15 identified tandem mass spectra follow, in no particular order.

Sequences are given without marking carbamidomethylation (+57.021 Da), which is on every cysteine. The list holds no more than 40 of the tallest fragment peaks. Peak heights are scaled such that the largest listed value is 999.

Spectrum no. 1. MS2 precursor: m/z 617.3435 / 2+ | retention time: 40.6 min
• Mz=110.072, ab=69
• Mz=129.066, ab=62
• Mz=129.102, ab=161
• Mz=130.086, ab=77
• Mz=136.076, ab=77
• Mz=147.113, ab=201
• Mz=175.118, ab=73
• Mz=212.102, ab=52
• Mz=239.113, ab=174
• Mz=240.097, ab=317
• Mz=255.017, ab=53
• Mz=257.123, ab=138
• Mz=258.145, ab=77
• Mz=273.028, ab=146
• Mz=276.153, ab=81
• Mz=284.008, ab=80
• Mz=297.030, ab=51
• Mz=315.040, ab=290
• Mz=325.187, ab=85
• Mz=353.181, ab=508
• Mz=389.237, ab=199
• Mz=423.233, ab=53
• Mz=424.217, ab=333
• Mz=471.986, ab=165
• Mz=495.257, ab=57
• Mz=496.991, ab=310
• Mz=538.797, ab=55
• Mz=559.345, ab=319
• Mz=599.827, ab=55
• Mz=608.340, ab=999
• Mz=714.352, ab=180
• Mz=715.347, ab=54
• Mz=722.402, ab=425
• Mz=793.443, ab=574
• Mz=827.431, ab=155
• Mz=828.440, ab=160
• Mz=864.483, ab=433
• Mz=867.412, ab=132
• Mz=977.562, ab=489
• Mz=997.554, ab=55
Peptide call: QQLAAYGILEK
Chance of being right: 99%
Other candidates: -
Fragment ions:
m/z 129.10: y1-H2O
m/z 130.09: y1-NH3
m/z 136.08: immonium Y
m/z 147.11: y1
m/z 239.11: b2-H2O
m/z 240.10: b2-NH3
m/z 257.12: b2
m/z 258.15: y2-H2O
m/z 276.15: y2
m/z 353.18: b3-NH3
m/z 389.24: y3
m/z 423.23: b4-H2O
m/z 424.22: b4-NH3
m/z 495.26: b5-NH3
m/z 559.35: y5
m/z 608.34: p-H2O 2+
m/z 714.35: b7-H2O
m/z 715.35: b7-NH3
m/z 722.40: y6
m/z 793.44: y7
m/z 827.43: b8-H2O
m/z 828.44: b8-H2O M+1
m/z 864.48: y8
m/z 977.56: y9

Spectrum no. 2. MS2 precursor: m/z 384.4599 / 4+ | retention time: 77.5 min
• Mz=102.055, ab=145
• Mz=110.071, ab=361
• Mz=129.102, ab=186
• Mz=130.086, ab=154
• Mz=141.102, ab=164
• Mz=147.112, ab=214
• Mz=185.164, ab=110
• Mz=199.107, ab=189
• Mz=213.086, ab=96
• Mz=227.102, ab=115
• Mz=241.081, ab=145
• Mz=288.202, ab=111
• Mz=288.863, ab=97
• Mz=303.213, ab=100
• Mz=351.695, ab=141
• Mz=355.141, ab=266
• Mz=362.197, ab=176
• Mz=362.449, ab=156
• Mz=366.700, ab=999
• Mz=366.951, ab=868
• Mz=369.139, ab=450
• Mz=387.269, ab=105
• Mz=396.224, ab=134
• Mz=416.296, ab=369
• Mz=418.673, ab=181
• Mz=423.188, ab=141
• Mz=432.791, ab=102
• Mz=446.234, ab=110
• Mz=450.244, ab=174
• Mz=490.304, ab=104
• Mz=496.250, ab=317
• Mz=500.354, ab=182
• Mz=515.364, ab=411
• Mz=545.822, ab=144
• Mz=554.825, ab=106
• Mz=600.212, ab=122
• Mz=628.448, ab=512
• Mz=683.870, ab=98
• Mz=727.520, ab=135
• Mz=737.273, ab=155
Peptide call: APEEEDHVLVLRK
Chance of being right: 99%
Other candidates: -
Fragment ions:
m/z 102.06: immonium E
m/z 110.07: immonium H
m/z 129.10: y1-H2O
m/z 130.09: y1-NH3
m/z 141.10: a2
m/z 147.11: y1
m/z 288.86: y7 3+
m/z 303.21: y2
m/z 366.70: y12 4+
m/z 366.95: y12 4+ M+1
m/z 416.30: y3
m/z 432.79: y7 2+
m/z 490.30: y8 2+
m/z 515.36: y4
m/z 545.82: y9-H2O 2+
m/z 554.83: y9 2+
m/z 600.21: int. PEEED
m/z 628.45: y5
m/z 683.87: y11 2+
m/z 727.52: y6
m/z 737.27: int. PEEEDH

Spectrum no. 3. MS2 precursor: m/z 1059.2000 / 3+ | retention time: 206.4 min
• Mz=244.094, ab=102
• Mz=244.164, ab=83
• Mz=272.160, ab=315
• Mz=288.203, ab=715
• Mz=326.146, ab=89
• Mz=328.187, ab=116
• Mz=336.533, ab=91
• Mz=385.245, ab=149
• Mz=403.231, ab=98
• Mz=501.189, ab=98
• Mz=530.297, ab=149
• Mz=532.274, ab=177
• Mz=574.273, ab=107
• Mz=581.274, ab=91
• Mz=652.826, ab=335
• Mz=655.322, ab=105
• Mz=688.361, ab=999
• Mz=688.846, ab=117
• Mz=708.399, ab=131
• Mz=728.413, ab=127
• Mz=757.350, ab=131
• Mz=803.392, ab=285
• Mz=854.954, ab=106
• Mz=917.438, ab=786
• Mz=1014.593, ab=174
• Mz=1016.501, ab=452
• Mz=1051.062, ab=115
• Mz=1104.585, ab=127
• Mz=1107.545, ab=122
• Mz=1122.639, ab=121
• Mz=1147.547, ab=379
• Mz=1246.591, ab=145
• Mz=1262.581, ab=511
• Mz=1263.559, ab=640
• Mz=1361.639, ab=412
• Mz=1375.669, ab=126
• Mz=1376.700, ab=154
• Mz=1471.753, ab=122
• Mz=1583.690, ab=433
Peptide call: LGRTLGLYGKDQQEAALVDMVNDGVEDLR
Chance of being right: 90%
Other candidates: -
Fragment ions:
m/z 244.09: int. DQ
m/z 272.16: int. TLG
m/z 288.20: y2
m/z 328.19: int. LVD
m/z 385.25: int. TLGL
m/z 403.23: y3
m/z 532.27: y4
m/z 574.27: y10 2+
m/z 688.36: y6
m/z 803.39: y7
m/z 917.44: y8
m/z 1016.50: y9
m/z 1147.55: y10
m/z 1262.58: y11
m/z 1361.64: y12

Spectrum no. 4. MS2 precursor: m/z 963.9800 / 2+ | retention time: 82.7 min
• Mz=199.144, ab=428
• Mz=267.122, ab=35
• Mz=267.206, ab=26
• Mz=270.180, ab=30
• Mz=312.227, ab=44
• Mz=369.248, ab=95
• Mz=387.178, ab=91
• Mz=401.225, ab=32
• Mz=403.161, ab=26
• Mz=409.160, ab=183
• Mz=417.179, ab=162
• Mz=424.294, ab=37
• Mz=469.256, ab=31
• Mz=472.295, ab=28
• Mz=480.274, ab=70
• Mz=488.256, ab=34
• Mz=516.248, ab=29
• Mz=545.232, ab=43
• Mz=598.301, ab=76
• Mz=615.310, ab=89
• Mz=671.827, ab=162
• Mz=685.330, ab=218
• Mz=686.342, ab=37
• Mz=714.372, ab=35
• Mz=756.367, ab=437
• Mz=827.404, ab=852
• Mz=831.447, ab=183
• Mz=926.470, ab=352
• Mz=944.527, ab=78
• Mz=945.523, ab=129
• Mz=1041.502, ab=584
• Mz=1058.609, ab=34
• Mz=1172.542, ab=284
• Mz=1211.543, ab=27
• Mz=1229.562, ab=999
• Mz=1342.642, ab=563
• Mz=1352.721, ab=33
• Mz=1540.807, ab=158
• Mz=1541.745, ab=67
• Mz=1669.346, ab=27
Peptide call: (ac)-TDKVVIGMDVAASEFFR
Chance of being right: 85%
Other candidates: TDK(ac)VVIGMDVAASEFFR (confidence 10%)
Fragment ions, assuming the first:
m/z 199.14: int. VV
m/z 270.18: int. VIG
m/z 312.23: int. VVI
m/z 369.25: int. VVIG
m/z 401.23: int. VIGM
m/z 417.18: int. IGMD
m/z 469.26: y3
m/z 598.30: y4
m/z 671.83: y12 2+
m/z 685.33: y5
m/z 756.37: y6
m/z 827.40: y7
m/z 926.47: y8
m/z 1041.50: y9
m/z 1172.54: y10
m/z 1211.54: y11-H2O
m/z 1229.56: y11
m/z 1342.64: y12

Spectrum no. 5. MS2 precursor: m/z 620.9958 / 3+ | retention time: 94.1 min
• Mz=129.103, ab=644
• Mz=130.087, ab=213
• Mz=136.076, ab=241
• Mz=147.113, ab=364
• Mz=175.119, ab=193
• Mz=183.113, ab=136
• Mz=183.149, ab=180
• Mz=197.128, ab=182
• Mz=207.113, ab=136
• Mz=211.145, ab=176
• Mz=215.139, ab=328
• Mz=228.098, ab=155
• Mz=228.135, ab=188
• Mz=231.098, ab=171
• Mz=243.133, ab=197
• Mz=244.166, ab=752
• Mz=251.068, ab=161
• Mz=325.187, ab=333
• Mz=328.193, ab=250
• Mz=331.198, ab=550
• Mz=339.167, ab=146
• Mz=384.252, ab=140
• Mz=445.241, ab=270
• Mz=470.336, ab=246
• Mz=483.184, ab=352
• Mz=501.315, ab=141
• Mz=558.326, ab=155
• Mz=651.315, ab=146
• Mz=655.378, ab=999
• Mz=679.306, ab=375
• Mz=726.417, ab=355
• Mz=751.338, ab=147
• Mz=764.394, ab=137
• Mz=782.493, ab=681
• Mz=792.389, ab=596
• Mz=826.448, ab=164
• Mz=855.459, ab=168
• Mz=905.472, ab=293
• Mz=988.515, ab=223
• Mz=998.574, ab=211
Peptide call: SEEHPVLLTEAPLNPSK
Chance of being right: 99%
Other candidates: -
Fragment ions:
m/z 129.10: y1-H2O
m/z 130.09: y1-NH3
m/z 147.11: y1
m/z 183.15: int. PL-CO
m/z 197.13: int. PV
m/z 211.15: int. PL
m/z 215.14: int. LT
m/z 228.14: int. LN
m/z 231.10: int. TE
m/z 325.19: int. PLN
m/z 328.19: y6 2+
m/z 331.20: y3
m/z 445.24: y4
m/z 483.18: b4
m/z 558.33: y5
m/z 651.32: a6
m/z 655.38: y6
m/z 679.31: b6
m/z 726.42: y7
m/z 764.39: a7
m/z 792.39: b7
m/z 855.46: y8
m/z 905.47: b8
m/z 988.52: b9-H2O

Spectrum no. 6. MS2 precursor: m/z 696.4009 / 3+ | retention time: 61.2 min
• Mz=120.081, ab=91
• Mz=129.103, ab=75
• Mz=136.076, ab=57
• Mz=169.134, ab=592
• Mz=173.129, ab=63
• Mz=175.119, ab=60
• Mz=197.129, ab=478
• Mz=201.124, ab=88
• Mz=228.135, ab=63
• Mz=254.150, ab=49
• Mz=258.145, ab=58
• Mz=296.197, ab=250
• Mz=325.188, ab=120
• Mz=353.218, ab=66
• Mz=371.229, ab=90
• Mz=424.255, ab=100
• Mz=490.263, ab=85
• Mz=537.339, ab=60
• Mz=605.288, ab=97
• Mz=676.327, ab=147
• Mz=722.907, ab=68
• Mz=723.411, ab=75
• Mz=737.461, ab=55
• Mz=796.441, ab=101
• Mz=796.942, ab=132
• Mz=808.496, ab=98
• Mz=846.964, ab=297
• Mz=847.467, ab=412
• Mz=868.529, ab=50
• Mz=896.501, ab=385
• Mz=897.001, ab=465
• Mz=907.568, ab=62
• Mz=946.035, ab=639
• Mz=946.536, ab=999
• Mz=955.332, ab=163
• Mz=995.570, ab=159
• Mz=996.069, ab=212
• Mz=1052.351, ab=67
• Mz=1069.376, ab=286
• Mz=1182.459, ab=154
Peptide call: PVVVTFWYRAPELLLGAR
Chance of being right: 90%
Other candidates: -
Fragment ions:
m/z 120.08: immonium F
m/z 136.08: immonium Y
m/z 169.13: a2
m/z 173.13: int. VT-CO
m/z 175.12: y1
m/z 197.13: b2
m/z 201.12: int. VT
m/z 296.20: b3
m/z 722.91: y12 2+
m/z 723.41: y12 2+ M+1
m/z 796.44: y13 2+
m/z 796.94: y13 2+ M+1
m/z 846.96: y14 2+
m/z 847.47: y14 2+ M+1
m/z 868.53: y8
m/z 896.50: y15 2+
m/z 897.00: y15 2+ M+1
m/z 946.04: y16 2+
m/z 946.54: y16 2+ M+1
m/z 995.57: y17 2+
m/z 996.07: y17 2+ M+1

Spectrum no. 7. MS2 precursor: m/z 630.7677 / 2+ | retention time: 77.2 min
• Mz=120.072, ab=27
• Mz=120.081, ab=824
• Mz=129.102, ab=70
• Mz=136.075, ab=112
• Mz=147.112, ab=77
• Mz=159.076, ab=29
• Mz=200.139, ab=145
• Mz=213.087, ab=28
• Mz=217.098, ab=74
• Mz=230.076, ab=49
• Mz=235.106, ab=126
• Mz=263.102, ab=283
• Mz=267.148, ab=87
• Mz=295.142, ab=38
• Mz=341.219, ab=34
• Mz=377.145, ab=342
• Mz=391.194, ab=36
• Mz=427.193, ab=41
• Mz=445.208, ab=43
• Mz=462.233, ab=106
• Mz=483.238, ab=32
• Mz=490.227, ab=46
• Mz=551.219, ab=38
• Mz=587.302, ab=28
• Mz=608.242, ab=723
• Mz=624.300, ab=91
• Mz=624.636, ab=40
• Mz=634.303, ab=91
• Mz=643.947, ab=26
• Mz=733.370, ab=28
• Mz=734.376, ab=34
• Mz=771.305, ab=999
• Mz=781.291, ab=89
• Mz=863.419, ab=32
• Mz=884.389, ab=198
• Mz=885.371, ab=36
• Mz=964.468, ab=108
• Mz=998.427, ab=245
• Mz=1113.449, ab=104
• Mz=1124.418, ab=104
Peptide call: FDNLYGCRES
Chance of being right: 99%
Other candidates: -
Fragment ions:
m/z 120.08: immonium F
m/z 136.08: immonium Y
m/z 230.08: int. DN
m/z 235.11: a2
m/z 263.10: b2
m/z 377.15: b3
m/z 391.19: y3
m/z 462.23: a4
m/z 490.23: b4
m/z 551.22: y4
m/z 608.24: y5
m/z 771.31: y6
m/z 884.39: y7
m/z 998.43: y8
m/z 1113.45: y9

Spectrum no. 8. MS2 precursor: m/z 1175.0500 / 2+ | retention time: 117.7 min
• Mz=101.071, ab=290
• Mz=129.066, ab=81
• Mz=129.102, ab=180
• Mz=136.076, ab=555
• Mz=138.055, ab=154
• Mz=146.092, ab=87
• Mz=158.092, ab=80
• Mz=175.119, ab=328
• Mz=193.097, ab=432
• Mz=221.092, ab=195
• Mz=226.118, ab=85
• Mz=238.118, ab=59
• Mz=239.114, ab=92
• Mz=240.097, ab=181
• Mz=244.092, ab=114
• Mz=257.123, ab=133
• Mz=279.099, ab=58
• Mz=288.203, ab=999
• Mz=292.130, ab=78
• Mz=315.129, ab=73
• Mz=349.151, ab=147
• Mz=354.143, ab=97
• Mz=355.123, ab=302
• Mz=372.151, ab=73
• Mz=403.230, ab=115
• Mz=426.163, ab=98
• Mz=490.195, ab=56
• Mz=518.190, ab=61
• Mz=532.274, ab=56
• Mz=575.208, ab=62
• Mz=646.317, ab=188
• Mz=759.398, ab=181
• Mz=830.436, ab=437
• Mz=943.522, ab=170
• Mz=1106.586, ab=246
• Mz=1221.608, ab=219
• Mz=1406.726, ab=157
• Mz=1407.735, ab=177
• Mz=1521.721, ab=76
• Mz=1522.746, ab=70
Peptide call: (carb)-GHDQLAYDGKDYIALNEDLR
Chance of being right: 90%
Other candidates: -
Fragment ions:
m/z 101.07: immonium Q
m/z 136.08: immonium Y
m/z 158.09: y1-NH3
m/z 175.12: y1
m/z 244.09: int. DQ
m/z 279.10: int. YD
m/z 288.20: y2
m/z 403.23: y3
m/z 532.27: y4
m/z 646.32: y5
m/z 759.40: y6
m/z 830.44: y7
m/z 943.52: y8
m/z 1106.59: y9
m/z 1221.61: y10
m/z 1406.73: y12
m/z 1407.74: y12 M+1

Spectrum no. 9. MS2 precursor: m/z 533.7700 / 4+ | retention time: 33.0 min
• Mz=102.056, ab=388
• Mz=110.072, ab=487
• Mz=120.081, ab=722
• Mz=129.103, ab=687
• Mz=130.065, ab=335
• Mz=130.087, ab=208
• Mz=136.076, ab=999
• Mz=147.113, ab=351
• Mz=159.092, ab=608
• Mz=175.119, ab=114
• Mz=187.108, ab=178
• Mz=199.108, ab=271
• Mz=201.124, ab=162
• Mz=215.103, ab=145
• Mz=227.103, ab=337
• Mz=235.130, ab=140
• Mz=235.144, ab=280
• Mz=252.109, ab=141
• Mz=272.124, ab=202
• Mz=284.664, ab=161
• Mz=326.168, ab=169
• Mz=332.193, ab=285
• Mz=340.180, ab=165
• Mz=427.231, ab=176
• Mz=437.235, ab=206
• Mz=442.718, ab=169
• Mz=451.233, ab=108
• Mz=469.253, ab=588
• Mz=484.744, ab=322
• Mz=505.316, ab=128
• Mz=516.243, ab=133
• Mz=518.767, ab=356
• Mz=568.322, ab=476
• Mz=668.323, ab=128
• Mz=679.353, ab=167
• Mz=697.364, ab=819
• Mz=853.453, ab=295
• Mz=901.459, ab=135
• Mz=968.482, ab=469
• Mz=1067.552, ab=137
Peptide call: PEVKFNWYVDGVEVHNAK picked at isotope +1
Chance of being right: 90%
Other candidates: -
Fragment ions:
m/z 102.06: immonium E
m/z 110.07: immonium H
m/z 120.08: immonium F
m/z 129.10: y1-H2O
m/z 130.09: y1-NH3
m/z 136.08: immonium Y
m/z 147.11: y1
m/z 159.09: immonium W
m/z 187.11: int. VD-CO
m/z 199.11: a2
m/z 201.12: y2-NH3
m/z 215.10: int. VD
m/z 227.10: b2
m/z 235.13: y4 2+
m/z 252.11: int. HN
m/z 272.12: int. VDG
m/z 284.66: y5 2+
m/z 326.17: b3
m/z 332.19: y3
m/z 340.18: y6-H2O 2+
m/z 427.23: y8 2+
m/z 442.72: b7-NH3 2+
m/z 451.23: b7 2+
m/z 469.25: y4
m/z 484.74: y9 2+
m/z 568.32: y5
m/z 668.32: b11 2+
m/z 679.35: y6-H2O
m/z 697.36: y6
m/z 853.45: y8
m/z 901.46: b7
m/z 968.48: y9
m/z 1067.55: y10

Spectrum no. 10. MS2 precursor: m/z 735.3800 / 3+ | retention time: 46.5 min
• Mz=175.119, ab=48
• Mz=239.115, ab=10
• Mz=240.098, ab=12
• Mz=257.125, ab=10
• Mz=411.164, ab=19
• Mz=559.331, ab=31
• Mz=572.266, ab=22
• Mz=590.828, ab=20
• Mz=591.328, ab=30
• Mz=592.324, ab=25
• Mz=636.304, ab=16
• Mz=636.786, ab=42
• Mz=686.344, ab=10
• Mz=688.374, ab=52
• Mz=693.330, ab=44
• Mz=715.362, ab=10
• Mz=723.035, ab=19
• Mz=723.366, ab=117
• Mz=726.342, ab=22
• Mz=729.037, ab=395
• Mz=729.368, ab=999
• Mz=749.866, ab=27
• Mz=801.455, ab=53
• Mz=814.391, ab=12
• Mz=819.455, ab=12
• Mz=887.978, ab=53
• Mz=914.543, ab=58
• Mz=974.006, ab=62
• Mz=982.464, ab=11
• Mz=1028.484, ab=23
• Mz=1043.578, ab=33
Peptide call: QQGDHSLKEHELLEQQKR picked at isotope +1
Chance of being right: 90%
Other candidates: -
Fragment ions:
m/z 175.12: y1
m/z 239.12: b2-H2O
m/z 240.10: b2-NH3
m/z 257.13: b2
m/z 411.16: b4-H2O
m/z 559.33: y4
m/z 572.27: b10-NH3 2+
m/z 590.83: y9 2+
m/z 591.33: y9 2+ M+1
m/z 636.79: b11-NH3 2+
m/z 688.37: y5
m/z 693.33: b12-NH3 2+
m/z 729.04: p-H2O 3+
m/z 729.37: p-NH3 3+
m/z 749.87: b13-NH3 2+
m/z 801.46: y6
m/z 814.39: b14-NH3 2+
m/z 819.46: y13 2+
m/z 887.98: y14 2+
m/z 914.54: y7
m/z 974.01: y16 2+
m/z 1043.58: y8

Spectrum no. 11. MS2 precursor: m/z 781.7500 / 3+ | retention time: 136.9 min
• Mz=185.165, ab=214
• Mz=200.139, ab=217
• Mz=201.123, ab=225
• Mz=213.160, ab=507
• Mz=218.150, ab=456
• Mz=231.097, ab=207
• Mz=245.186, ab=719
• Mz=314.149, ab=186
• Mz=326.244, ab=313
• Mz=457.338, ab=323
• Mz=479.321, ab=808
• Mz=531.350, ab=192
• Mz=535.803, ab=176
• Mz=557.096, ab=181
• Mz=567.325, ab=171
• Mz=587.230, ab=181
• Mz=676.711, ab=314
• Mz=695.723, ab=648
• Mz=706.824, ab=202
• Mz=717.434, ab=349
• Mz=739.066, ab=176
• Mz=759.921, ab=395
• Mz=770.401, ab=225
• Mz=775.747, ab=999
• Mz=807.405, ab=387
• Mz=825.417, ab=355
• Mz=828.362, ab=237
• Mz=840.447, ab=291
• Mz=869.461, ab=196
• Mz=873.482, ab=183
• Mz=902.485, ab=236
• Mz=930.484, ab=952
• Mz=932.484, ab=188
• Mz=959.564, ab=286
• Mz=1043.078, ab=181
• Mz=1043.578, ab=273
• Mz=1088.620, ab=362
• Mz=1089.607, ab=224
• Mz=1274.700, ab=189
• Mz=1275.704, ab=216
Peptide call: EEGPGKNLPFSVENKWSLLAK
Chance of being right: 90%
Other candidates: -
Fragment ions:
m/z 200.14: y2-H2O
m/z 201.12: y2-NH3
m/z 218.15: y2
m/z 231.10: a2
m/z 531.35: y5
m/z 535.80: y9-H2O 2+
m/z 676.71: y18 3+
m/z 695.72: y19 3+
m/z 717.43: y6
m/z 759.92: y13 2+
m/z 775.75: p-H2O 3+
m/z 807.41: b8-H2O
m/z 825.42: b8
m/z 873.48: y15 2+
m/z 959.56: y8
m/z 1043.08: y19 2+
m/z 1043.58: y19 2+ M+1
m/z 1088.62: y9
m/z 1274.70: y11
m/z 1275.70: y11 M+1

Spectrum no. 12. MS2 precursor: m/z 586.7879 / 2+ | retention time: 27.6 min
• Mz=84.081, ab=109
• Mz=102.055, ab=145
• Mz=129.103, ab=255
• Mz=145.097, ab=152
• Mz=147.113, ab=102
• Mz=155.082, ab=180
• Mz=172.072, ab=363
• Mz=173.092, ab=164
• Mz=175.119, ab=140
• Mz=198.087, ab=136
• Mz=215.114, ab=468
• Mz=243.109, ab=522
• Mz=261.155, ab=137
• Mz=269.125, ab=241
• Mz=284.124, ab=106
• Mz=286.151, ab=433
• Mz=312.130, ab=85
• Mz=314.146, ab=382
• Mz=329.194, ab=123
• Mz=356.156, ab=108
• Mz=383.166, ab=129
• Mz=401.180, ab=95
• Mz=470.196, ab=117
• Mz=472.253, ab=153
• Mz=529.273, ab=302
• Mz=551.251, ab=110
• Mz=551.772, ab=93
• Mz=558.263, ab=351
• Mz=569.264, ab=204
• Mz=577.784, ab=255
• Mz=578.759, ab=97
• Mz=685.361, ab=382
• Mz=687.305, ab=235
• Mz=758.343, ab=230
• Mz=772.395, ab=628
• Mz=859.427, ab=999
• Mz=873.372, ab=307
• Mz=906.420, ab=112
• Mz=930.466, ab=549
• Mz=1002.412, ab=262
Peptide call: GGGAASSVGGPNGGK
Chance of being right: 99%
Other candidates: -
Fragment ions:
m/z 84.08: immonium K-NH3
m/z 129.10: y1-H2O
m/z 147.11: y1
m/z 155.08: int. GP
m/z 172.07: b3
m/z 215.11: a4
m/z 243.11: b4
m/z 261.16: y3
m/z 269.13: int. GPN
m/z 286.15: a5
m/z 314.15: b5
m/z 383.17: b6-H2O
m/z 401.18: b6
m/z 470.20: b7-H2O
m/z 472.25: y5
m/z 529.27: y6
m/z 569.26: b8-H2O
m/z 577.78: p-H2O 2+
m/z 685.36: y8
m/z 772.40: y9
m/z 859.43: y10
m/z 930.47: y11
Looks chimeric with: ATEDAEGGDGPR, 2+, precursor 587.75. Ions: b2 173.09, y1 175.12, y3 329.19, y6 558.26, y7 687.31, y8 758.34, y9 873.37, y10 1002.41

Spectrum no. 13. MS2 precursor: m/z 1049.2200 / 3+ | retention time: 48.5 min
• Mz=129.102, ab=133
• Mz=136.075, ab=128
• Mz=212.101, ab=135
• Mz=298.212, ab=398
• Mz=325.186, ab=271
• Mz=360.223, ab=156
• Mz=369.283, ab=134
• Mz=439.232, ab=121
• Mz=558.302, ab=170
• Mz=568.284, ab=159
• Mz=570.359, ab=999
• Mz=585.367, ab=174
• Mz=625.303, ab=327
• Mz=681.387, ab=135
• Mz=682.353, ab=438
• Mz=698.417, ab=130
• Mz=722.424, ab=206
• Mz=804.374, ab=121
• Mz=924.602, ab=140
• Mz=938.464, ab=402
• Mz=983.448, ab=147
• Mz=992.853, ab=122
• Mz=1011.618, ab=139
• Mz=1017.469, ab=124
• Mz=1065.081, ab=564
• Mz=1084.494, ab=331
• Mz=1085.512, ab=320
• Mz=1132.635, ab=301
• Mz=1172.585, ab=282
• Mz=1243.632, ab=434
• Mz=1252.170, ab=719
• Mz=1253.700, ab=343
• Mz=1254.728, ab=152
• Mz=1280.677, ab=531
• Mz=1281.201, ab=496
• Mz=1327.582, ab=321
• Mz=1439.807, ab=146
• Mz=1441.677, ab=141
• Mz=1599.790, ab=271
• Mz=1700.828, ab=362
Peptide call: LGGPGGFGPGGYPGGIHEVSVNQSLLQPLNVK
Chance of being right: 90%
Other candidates: -
Fragment ions:
m/z 129.10: y1-H2O
m/z 136.08: immonium Y
m/z 212.10: int. GGP
m/z 325.19: b4
m/z 360.22: y3
m/z 439.23: b6
m/z 568.28: b7-H2O
m/z 570.36: y5
m/z 625.30: b8-H2O
m/z 681.39: y6-NH3
m/z 698.42: y6
m/z 804.37: b18 2+
m/z 924.60: y8
m/z 1011.62: y9
m/z 1017.47: b12
m/z 1065.08: y20 2+
m/z 1243.63: y24-NH3 2+
m/z 1252.17: y24 2+
m/z 1253.70: y11
m/z 1280.68: y25 2+
m/z 1439.81: y13

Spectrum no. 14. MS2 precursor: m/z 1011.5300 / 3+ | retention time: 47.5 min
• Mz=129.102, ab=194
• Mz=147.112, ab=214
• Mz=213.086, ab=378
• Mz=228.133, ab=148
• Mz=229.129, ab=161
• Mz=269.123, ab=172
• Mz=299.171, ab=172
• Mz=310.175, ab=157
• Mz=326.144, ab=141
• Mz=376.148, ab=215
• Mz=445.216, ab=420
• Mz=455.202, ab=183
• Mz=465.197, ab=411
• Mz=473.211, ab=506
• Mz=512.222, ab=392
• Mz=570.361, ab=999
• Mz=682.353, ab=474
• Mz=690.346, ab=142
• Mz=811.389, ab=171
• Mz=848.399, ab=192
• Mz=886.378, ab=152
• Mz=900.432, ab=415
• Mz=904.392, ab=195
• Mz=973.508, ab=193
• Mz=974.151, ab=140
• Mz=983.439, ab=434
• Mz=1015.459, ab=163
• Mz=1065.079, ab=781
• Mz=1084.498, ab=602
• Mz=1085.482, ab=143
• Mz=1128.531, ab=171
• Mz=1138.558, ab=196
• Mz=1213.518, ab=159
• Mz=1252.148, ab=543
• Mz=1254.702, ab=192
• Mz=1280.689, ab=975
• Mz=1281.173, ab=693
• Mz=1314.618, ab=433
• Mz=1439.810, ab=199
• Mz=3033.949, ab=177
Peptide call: GGPGGFGPGGYPGGIHEVSVNQSLLQPLNVK
Chance of being right: 90%
Other candidates: -
Fragment ions:
m/z 129.10: y1-H2O
m/z 147.11: y1
m/z 228.13: int. LN
m/z 269.12: b4
m/z 326.14: b5
m/z 445.22: a6
m/z 455.20: b6-H2O
m/z 473.21: b6
m/z 512.22: b7-H2O
m/z 570.36: y5
m/z 886.38: b11-H2O
m/z 904.39: b11
m/z 973.51: y29 3+
m/z 983.44: b12-H2O
m/z 1065.08: y20 2+
m/z 1252.15: y24 2+
m/z 1280.69: y25 2+
m/z 1439.81: y13

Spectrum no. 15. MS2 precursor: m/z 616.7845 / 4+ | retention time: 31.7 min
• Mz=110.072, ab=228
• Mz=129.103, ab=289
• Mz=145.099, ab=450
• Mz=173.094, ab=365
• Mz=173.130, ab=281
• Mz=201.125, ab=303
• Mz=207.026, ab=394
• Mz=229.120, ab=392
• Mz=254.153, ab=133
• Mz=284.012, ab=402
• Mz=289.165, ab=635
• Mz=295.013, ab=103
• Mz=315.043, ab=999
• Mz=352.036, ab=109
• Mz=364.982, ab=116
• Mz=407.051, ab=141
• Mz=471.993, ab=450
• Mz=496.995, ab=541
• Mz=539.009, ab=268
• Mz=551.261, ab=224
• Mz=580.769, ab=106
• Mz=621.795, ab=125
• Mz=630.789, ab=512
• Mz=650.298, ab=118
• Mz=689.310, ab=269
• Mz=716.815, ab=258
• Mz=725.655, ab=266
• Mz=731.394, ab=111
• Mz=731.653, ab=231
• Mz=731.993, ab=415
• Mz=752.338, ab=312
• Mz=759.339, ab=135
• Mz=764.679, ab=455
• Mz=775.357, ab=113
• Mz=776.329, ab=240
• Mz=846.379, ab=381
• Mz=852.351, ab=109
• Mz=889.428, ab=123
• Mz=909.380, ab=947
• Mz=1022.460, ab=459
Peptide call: DGIFEVKATAGDTHLGGEDFDNR
Chance of being right: 90%
Other candidates: -
Fragment ions:
m/z 110.07: immonium H
m/z 289.17: y2
m/z 551.26: y4
m/z 630.79: y11 2+
m/z 716.82: y13 2+
m/z 752.34: y14 2+
m/z 852.35: y7
m/z 909.38: y8
m/z 1022.46: y9

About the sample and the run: Organism of origin: Homo sapiens. Fragment ions were generated by HCD.